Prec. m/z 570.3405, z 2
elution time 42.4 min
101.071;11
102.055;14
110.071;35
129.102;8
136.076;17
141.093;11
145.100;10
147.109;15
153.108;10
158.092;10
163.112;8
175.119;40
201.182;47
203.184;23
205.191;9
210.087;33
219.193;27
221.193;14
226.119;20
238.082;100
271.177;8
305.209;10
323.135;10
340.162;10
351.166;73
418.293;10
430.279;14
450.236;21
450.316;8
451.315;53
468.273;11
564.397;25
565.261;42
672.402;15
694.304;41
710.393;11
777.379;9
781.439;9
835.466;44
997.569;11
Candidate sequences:
* [+304.2054]-YLEAAIR	tentative, 60%
* [+304.2054]-YLEAALR	speculative, 30%
* [+304.2054]-YIEAAIR	speculative, 5%
I/L variants: identical fragment masses.
Matched peaks, assuming the first:
175.119,y1
430.279,y4
672.402,y6
468.273,b1
710.393,b3
781.439,b4
158.092,y1-NH3
271.177,y2-NH3
102.055,immonium E
136.076,immonium Y

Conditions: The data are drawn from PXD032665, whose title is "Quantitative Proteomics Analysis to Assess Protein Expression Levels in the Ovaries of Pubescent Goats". Species of origin: Capra hircus. Experimental condition: strain: Anhui white goat; material: ovary; itraq mix: prepubertal and pubertal ovaries. For digestion, trypsin was used. Mass spectrometer used: Q Exactive HF.